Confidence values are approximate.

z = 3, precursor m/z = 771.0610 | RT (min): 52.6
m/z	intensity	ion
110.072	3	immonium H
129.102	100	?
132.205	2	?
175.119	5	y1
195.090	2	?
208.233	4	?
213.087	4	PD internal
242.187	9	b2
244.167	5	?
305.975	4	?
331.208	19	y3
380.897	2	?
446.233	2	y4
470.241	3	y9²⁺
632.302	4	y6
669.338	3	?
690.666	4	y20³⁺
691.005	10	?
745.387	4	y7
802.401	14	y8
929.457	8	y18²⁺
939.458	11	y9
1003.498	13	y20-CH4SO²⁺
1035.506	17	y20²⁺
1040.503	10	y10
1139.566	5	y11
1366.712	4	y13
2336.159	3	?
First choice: IKPDGSSLM[Oxidation]NIVTHGIGEN[Deamidated]GVR
How sure: firm
Molecular formula: C97H163N29O34S | Monoisotopic mass: 2310.1638 Da | Precursor mass error: -1.1 ppm | Taxon: Homo sapiens

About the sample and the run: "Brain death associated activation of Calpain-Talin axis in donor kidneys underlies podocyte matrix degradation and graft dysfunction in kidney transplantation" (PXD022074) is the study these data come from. Organism: Homo sapiens. The sample: run type: fraction series; material: kidney cortex biopsy, pooled; fraction: gel slice 01. Proteins were subjected to digestion with trypsin. MS/MS acquired on Q Exactive HF.